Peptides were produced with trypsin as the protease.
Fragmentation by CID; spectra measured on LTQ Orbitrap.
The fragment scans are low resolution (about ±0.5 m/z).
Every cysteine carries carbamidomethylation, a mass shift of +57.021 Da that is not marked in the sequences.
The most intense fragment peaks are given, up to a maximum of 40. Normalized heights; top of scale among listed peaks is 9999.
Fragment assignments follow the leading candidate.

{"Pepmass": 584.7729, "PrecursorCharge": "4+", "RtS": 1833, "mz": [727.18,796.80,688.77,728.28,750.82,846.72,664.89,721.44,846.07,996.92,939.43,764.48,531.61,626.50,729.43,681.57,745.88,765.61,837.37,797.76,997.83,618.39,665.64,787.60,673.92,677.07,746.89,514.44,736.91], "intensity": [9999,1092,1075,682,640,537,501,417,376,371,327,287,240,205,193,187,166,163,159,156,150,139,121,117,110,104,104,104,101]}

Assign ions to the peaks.
764.48 -> y6, 796.80 -> y13^2+, 531.61 -> y13^3+, 846.07 -> y14^2+ +V, 939.43 -> y15^2+ +W, 626.50 -> y15^3+, 996.92 -> y16^2+ +D, 664.89 -> y16^3+, 688.77 -> y17^3+ +A, 750.82 -> y19^3+ +AD, 765.61 -> y6 isotope

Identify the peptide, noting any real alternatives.
1. SADADWVTEQLDKISYDDHK (prob. 99%)

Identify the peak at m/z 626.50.
m/z 626.50 is labelled y15^3+, which refers to the last 15 residues (WVTEQLDKISYDDHK), charge 3+.

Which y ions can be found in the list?
y6, y13, y14, y15, y16, y17 and y19.

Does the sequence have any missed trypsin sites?
1, namely after K13.

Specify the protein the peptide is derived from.
Complement factor B (CFB, Q03710, Sus scrofa), residues 329 to 348 (shared; other genes: 11).